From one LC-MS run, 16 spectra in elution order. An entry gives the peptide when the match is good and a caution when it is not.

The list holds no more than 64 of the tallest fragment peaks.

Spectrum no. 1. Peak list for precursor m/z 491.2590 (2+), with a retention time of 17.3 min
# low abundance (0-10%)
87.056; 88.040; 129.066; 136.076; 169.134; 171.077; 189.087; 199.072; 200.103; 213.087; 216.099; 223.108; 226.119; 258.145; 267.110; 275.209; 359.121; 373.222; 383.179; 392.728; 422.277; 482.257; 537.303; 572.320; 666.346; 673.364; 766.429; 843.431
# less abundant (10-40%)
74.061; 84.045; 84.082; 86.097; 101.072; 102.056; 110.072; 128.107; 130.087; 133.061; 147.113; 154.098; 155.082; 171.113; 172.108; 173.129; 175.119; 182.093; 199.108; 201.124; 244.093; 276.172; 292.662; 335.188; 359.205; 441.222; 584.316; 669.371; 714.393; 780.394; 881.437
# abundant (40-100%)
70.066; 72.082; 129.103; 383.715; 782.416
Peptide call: QAPTPQPSR
Est. probability: 65%
Matched peaks: {"70.066": "imm P", "74.061": "imm T", "84.045": "imm Q-NH3", "101.072": "a1", "172.108": "a2", "175.119": "y1", "182.093": "b2-H2O", "200.103": "b2", "292.662": "y5^2", "359.205": "y3", "482.257": "prec-H2O^2", "584.316": "y5", "782.416": "y7"}

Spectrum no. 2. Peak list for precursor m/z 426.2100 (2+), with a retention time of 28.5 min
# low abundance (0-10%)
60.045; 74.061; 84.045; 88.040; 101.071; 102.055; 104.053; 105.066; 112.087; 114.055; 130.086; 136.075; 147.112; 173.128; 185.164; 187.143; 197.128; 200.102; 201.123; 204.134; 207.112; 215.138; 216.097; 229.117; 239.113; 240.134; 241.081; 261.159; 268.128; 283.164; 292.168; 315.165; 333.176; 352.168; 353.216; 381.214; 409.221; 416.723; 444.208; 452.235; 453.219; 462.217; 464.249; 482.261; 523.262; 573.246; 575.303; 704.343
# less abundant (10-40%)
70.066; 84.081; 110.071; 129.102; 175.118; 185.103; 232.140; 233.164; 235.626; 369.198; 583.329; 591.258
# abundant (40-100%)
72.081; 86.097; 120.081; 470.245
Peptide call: FLEEEGK
Est. probability: 99%
Matched peaks: {"84.045": "imm E-H2O", "84.081": "imm K-NH3", "86.097": "imm L/I", "102.055": "imm E", "120.081": "imm F", "129.102": "y1-H2O", "130.086": "y1-NH3", "147.112": "y1", "204.134": "y2", "233.164": "a2", "261.159": "b2", "315.165": "y3-H2O", "333.176": "y3", "444.208": "y4-H2O", "462.217": "y4", "573.246": "y5-H2O", "591.258": "y5", "704.343": "y6"}

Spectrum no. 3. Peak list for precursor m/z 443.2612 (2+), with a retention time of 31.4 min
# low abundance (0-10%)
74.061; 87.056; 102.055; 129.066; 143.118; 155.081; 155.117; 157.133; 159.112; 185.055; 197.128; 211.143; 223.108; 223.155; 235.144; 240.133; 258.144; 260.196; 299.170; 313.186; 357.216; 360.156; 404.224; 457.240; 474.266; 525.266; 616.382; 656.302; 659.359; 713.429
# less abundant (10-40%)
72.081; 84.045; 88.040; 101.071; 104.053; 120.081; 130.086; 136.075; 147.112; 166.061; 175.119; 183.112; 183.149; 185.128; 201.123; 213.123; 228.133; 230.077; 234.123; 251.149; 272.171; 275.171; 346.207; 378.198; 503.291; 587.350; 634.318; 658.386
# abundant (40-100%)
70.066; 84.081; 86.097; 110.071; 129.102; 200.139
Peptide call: NLALQAQK
Est. probability: 99%
Matched peaks: {"84.045": "imm Q-NH3", "84.081": "imm K-NH3", "86.097": "imm L/I", "87.056": "a1", "101.071": "imm Q", "129.102": "y1-H2O", "130.086": "y1-NH3", "147.112": "y1", "200.139": "a2", "228.133": "b2", "258.144": "y2-NH3", "275.171": "y2", "299.170": "b3", "313.186": "ALQ internal", "346.207": "y3", "457.240": "y4-NH3", "474.266": "y4", "587.350": "y5", "658.386": "y6"}

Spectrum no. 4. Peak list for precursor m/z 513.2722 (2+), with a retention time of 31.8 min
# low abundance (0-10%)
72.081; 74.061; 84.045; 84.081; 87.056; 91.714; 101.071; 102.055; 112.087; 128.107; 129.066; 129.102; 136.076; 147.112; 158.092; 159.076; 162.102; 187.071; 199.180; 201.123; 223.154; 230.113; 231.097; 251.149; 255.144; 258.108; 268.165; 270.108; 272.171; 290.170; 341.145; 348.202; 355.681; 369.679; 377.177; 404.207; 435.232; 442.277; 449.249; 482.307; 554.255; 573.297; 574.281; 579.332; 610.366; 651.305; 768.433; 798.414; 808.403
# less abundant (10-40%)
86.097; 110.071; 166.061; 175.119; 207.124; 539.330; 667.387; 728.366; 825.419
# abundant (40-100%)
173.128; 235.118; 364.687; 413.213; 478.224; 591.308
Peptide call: AGETGAGPLPR
Est. probability: 99%
Matched peaks: {"74.061": "imm T", "84.045": "imm E-H2O", "86.097": "imm L/I", "101.071": "a2", "102.055": "imm E", "112.087": "imm R-NH3", "129.066": "b2", "158.092": "y1-NH3", "175.119": "y1", "230.113": "a3", "255.144": "y2-NH3", "258.108": "b3", "272.171": "y2", "341.145": "b4-H2O", "482.307": "y4", "539.330": "y5", "610.366": "y6", "667.387": "y7", "768.433": "y8"}
Probable co-eluting peptide: SIPHITSDR, charge 2, m/z 513.27; its peaks: b2 201.123, y3 377.177, b4 435.232, y4 478.224, y5 591.308, y6 728.366, y7 825.419

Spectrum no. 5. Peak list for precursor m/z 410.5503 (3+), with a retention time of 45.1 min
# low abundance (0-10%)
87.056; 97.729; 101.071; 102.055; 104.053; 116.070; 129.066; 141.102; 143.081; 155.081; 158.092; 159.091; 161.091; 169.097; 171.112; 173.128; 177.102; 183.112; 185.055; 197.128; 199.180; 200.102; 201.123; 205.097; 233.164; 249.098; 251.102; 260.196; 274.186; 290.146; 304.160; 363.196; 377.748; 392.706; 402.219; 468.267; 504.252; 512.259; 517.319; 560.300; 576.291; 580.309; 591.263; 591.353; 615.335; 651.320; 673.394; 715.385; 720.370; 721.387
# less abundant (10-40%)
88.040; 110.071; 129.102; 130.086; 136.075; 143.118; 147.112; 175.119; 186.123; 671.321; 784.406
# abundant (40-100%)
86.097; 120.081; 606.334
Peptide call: FGAAVLGNHTSR
Est. probability: 90%
Matched peaks: {"86.097": "imm L/I", "87.056": "imm N", "101.071": "GA-CO internal", "110.071": "imm H", "120.081": "imm F", "129.066": "GA internal", "143.081": "AA internal", "143.118": "AV-CO internal", "158.092": "y1-NH3", "171.112": "AV internal", "175.119": "y1", "177.102": "a2", "200.102": "GAA internal", "205.097": "b2", "363.196": "y3", "392.706": "y7^2", "671.321": "y6", "784.406": "y7"}

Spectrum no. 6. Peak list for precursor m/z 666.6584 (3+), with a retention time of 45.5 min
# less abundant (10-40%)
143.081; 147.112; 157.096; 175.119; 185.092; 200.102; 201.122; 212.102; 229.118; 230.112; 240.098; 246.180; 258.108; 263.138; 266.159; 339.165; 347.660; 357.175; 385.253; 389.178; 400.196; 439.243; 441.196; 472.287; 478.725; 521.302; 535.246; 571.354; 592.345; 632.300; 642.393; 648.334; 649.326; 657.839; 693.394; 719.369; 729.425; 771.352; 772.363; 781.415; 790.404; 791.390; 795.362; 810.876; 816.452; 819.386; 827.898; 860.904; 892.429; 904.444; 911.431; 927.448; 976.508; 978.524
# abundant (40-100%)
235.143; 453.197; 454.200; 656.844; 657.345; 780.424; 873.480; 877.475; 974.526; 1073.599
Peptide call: YVHKDETM[Oxidation]TPSTAFQVK
Est. probability: 99%
Matched peaks: {"147.112": "y1", "235.143": "a2", "246.180": "y2", "263.138": "b2", "400.196": "b3", "439.243": "y8^2", "521.302": "y4", "592.345": "y5", "632.300": "PSTAFQ internal", "693.394": "y6", "772.363": "b6", "780.424": "y7", "877.475": "y8", "978.524": "y9"}
Probable co-eluting peptide: QEVTGSSAVSPIR, charge 2, m/z 665.85; its peaks: y1 175.119, b2 258.108, b3 357.175, y3 385.253, y4 472.287, y5 571.354, y6 642.393, y7 729.425, y8 816.452, y9 873.480, y10 974.526, y11 1073.599

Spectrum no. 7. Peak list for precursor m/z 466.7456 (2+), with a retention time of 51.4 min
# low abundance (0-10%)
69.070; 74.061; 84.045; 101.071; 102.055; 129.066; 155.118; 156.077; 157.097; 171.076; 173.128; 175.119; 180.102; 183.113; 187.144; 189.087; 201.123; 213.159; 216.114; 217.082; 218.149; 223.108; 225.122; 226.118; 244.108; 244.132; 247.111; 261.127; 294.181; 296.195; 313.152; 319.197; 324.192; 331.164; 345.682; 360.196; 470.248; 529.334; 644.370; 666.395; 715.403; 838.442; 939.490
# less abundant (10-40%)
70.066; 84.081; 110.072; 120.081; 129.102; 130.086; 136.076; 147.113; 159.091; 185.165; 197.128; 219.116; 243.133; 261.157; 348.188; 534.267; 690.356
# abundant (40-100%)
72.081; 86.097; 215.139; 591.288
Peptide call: EIVGWSNK
Est. probability: 99%
Matched peaks: {"72.081": "imm V", "84.045": "imm E-H2O", "84.081": "imm K-NH3", "86.097": "imm L/I", "102.055": "a1", "129.102": "y1-H2O", "130.086": "y1-NH3", "147.113": "y1", "157.097": "VG internal", "159.091": "imm W", "185.165": "IV-CO internal", "213.159": "IV internal", "215.139": "a2", "216.114": "GW-CO internal", "225.122": "b2-H2O", "243.133": "b2", "244.108": "GW internal", "244.132": "y2-NH3", "261.157": "y2", "324.192": "b3-H2O", "331.164": "y3-NH3", "345.682": "y6^2", "348.188": "y3", "534.267": "y4", "591.288": "y5", "690.356": "y6"}

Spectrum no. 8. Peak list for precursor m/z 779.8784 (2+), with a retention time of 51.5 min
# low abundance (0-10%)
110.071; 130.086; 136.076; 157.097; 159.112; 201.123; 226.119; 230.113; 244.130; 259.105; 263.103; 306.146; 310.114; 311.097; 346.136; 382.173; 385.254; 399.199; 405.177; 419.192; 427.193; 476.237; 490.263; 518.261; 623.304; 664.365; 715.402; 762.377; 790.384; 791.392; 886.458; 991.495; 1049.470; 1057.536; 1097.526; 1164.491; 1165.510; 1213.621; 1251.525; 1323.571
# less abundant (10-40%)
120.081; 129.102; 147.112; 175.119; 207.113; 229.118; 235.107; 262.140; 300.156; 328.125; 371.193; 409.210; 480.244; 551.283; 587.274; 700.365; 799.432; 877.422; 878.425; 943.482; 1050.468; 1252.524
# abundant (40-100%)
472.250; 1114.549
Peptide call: SGGGSVGNGSVLDPAER
Est. probability: 99%
Matched peaks: {"175.119": "y1", "226.119": "GSV-H2O internal", "244.130": "GSV internal", "259.105": "b4", "328.125": "b5-H2O", "346.136": "b5", "427.193": "b6-H2O", "472.250": "y4", "587.274": "y5", "700.365": "y6", "799.432": "y7", "886.458": "y8", "943.482": "y9", "1057.536": "y10", "1097.526": "y11-NH3", "1114.549": "y11", "1213.621": "y12"}

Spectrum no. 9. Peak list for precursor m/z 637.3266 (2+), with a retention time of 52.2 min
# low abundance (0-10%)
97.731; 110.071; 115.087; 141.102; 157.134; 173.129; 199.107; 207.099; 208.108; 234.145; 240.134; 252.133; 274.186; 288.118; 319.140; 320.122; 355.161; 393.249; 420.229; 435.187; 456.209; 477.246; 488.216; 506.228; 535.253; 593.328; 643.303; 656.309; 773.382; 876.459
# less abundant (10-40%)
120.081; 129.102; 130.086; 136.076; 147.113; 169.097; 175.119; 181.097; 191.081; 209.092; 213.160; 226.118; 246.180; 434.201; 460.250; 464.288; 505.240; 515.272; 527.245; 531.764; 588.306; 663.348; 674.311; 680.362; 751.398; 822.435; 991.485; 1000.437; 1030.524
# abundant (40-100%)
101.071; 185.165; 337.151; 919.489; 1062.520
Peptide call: EPQPAASEAFVK
Est. probability: 99%
Matched peaks: {"101.071": "imm Q", "120.081": "imm F", "129.102": "y1-H2O", "130.086": "y1-NH3", "141.102": "PA-CO internal", "147.113": "y1", "169.097": "PA internal", "199.107": "a2", "209.092": "b2-H2O", "226.118": "PQ internal", "240.134": "PAA internal", "246.180": "y2", "288.118": "ASE internal", "337.151": "b3-H2O", "355.161": "b3", "393.249": "y3", "434.201": "b4-H2O", "435.187": "b4-NH3", "456.209": "PAASE internal", "460.250": "y9^2", "464.288": "y4", "505.240": "b5-H2O", "506.228": "b5-NH3", "515.272": "y10-H2O^2", "527.245": "PAASEA internal", "593.328": "y5", "680.362": "y6", "751.398": "y7", "822.435": "y8", "919.489": "y9", "1030.524": "y10-NH3"}
Probable co-eluting peptide: VIADNVKDWSK, charge 2, m/z 637.84; its peaks: b2 213.160, y2 234.145, y4 535.253, y5 663.348, y7 876.459, y8 991.485, y9 1062.520

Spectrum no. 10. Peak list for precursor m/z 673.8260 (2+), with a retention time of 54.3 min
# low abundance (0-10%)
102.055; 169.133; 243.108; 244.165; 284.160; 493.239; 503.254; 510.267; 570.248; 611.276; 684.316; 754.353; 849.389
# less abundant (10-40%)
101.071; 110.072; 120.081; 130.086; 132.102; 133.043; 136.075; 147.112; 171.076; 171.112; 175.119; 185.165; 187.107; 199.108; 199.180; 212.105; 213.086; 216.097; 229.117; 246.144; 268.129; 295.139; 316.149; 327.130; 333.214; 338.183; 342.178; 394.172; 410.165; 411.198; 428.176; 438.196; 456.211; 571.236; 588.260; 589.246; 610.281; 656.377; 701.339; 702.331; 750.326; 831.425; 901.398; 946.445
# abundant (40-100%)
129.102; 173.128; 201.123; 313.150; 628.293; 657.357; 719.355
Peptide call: TVDPNTPTSSTNL
Est. probability: 90%
Matched peaks: {"132.102": "y1", "173.128": "a2", "201.123": "b2", "229.117": "y2-NH3", "246.144": "y2", "295.139": "PNT-H2O internal", "313.150": "PNT internal", "316.149": "b3", "327.130": "DPN internal", "428.176": "DPNT internal", "588.260": "PTSSTN internal", "610.281": "b6-H2O", "628.293": "b6", "701.339": "y7-H2O", "702.331": "y7-NH3", "719.355": "y7"}

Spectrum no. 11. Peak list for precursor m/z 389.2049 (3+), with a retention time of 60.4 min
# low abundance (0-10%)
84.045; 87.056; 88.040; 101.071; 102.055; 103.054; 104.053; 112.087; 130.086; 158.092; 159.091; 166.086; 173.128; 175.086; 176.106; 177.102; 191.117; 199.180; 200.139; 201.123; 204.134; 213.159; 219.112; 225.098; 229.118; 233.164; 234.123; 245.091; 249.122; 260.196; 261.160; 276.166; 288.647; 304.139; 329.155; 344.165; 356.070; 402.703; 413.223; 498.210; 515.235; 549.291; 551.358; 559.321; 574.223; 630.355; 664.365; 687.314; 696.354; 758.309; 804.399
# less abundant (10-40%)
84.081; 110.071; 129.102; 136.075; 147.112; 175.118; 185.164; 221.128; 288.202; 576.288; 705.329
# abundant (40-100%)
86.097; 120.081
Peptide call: TFLVEYHTR
Est. probability: 99%
Matched peaks: {"84.045": "imm E-H2O", "86.097": "imm L/I", "102.055": "imm E", "110.071": "imm H", "112.087": "imm R-NH3", "120.081": "imm F", "136.075": "imm Y", "158.092": "y1-NH3", "175.118": "y1", "185.164": "LV-CO internal", "201.123": "VE-CO internal", "213.159": "LV internal", "221.128": "a2", "229.118": "VE internal", "233.164": "FL-CO internal", "249.122": "b2", "261.160": "FL internal", "276.166": "y2", "288.647": "y4^2", "344.165": "y5-H2O^2", "402.703": "y6^2", "413.223": "y3", "576.288": "y4", "687.314": "y5-H2O", "705.329": "y5", "804.399": "y6"}

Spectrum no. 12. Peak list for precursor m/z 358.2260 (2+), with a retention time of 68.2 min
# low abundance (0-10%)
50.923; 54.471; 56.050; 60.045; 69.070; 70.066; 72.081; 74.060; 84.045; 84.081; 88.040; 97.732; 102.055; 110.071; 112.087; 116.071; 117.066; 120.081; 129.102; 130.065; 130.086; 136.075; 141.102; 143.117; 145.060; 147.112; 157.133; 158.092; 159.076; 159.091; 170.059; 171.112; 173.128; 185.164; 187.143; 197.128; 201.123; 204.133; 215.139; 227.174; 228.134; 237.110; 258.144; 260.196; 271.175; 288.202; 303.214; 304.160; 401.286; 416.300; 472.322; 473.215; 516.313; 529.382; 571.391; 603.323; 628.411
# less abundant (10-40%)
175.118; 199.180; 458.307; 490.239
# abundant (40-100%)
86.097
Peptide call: SGLGLLR
Est. probability: 99%
Matched peaks: {"60.045": "a1", "86.097": "imm L/I", "112.087": "imm R-NH3", "117.066": "a2", "143.117": "GL-CO internal", "145.060": "b2", "158.092": "y1-NH3", "171.112": "GL internal", "175.118": "y1", "199.180": "LL-CO internal", "227.174": "LL internal", "228.134": "GLG internal", "258.144": "b3", "271.175": "y2-NH3", "288.202": "y2", "401.286": "y3", "458.307": "y4", "571.391": "y5", "628.411": "y6"}

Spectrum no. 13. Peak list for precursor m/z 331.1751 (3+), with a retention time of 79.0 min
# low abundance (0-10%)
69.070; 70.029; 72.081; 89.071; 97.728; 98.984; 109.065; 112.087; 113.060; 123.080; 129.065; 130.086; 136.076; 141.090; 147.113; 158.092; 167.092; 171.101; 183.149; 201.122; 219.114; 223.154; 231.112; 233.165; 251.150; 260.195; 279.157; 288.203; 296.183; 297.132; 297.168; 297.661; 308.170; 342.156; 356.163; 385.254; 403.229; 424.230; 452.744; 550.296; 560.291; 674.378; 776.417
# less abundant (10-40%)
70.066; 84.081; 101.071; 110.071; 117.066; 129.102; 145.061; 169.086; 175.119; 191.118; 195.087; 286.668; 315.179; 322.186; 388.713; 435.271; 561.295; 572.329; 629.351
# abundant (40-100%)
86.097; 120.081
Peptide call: SGAFGHLFR
Est. probability: 90%
Matched peaks: {"86.097": "imm L/I", "101.071": "GA-CO internal", "110.071": "imm H", "112.087": "imm R-NH3", "117.066": "a2", "120.081": "imm F", "129.065": "GA internal", "145.061": "b2", "158.092": "y1-NH3", "167.092": "GH-CO internal", "175.119": "y1", "191.118": "AF-CO internal", "195.087": "GH internal", "219.114": "AF internal", "223.154": "HL-CO internal", "251.150": "HL internal", "286.668": "y4^2", "308.170": "GHL internal", "315.179": "y5^2", "322.186": "y2", "342.156": "FGH internal", "388.713": "y6^2", "424.230": "y7^2", "435.271": "y3", "452.744": "y8^2", "572.329": "y4", "629.351": "y5", "776.417": "y6"}

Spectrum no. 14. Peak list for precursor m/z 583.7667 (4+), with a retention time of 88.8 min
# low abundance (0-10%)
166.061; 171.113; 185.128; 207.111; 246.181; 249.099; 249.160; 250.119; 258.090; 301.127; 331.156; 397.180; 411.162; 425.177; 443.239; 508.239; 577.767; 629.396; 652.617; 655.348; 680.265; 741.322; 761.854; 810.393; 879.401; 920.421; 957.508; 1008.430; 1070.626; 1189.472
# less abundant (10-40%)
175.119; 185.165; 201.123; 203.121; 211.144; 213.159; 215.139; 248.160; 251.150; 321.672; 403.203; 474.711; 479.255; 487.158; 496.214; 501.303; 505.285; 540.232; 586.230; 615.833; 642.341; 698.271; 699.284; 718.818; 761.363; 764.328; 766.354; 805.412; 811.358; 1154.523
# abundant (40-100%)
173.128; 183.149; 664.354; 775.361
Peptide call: ASEHASDIHMVSFDYHQMVK
Est. probability: 99%
Matched peaks: {"246.181": "y2", "321.672": "y5^2", "397.180": "b8-H2O^2", "403.203": "y6^2", "411.162": "HASD internal", "425.177": "b4", "474.711": "b9^2", "496.214": "b5", "540.232": "b10^2", "577.767": "y9^2", "642.341": "y5", "652.617": "b17^3", "680.265": "b7-H2O", "698.271": "b7", "764.328": "b14^2", "811.358": "b8", "920.421": "y7", "1154.523": "y9"}

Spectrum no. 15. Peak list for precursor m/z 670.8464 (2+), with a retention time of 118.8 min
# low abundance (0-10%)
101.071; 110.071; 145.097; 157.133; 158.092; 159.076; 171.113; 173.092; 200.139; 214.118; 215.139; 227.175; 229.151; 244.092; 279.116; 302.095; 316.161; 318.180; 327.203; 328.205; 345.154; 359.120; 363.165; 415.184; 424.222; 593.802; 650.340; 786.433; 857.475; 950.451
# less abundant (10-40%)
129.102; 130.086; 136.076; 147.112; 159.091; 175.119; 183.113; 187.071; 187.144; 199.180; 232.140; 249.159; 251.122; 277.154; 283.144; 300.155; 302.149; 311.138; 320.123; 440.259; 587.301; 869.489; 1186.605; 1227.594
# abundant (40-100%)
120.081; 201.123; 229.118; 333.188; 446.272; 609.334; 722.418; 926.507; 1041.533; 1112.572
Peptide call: LDADGFLYITGR
Est. probability: 99%
Matched peaks: {"120.081": "imm F", "136.076": "imm Y", "158.092": "y1-NH3", "159.076": "TG internal", "175.119": "y1", "187.071": "DA internal", "187.144": "IT-CO internal", "201.123": "a2", "215.139": "IT internal", "229.118": "b2", "232.140": "y2", "244.092": "ADG internal", "249.159": "LY-CO internal", "277.154": "LY internal", "300.155": "b3", "302.095": "DAD internal", "316.161": "y3-NH3", "318.180": "GFL internal", "320.123": "DGF internal", "333.188": "y3", "359.120": "DADG internal", "415.184": "b4", "424.222": "FLY internal", "446.272": "y4", "609.334": "y5", "722.418": "y6", "869.489": "y7", "926.507": "y8", "1041.533": "y9", "1112.572": "y10", "1227.594": "y11"}

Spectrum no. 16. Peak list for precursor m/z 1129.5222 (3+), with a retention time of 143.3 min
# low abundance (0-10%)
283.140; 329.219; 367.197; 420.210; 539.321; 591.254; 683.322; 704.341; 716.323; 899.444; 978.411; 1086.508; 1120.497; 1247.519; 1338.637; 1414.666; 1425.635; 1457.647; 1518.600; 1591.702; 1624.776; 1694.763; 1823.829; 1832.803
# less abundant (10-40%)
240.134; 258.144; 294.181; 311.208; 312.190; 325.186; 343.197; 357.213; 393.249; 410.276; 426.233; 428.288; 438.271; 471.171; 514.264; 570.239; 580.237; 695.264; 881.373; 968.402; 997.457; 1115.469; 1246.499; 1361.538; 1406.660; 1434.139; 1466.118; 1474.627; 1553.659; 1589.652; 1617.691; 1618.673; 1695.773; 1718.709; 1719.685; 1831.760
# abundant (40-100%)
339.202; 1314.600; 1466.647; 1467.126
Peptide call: GLSVVPDEEVIDM[Oxidation]YEGSHVPLEQMSDFYGK
Est. probability: 90%
Matched peaks: {"240.134": "b3-H2O", "258.144": "b3", "329.219": "a4", "339.202": "b4-H2O", "357.213": "b4", "367.197": "y3", "438.271": "b5-H2O", "471.171": "PDEE internal", "514.264": "y4", "570.239": "PDEEV internal", "683.322": "PDEEVI internal", "716.323": "y6", "1314.600": "y11", "1823.829": "y16"}

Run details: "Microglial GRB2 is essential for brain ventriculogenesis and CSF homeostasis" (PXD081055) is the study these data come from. Sample organism: Mus musculus. Whole brain lysed in RIPA, reduced, alkylated, chloroform/methanol precipitated, LysC/trypsin digested, C18 desalted; nanoLC (nanoACQUITY C18, 180 min gradient) on Q Exactive Plus, data-dependent top-20 HCD, label-free quantification. Sample conditions: material: whole brain; genotype: wild type (Grb2 fl/fl control). enzyme=trypsin. Mass spectrometer Q Exactive Plus, fragmentation HCD.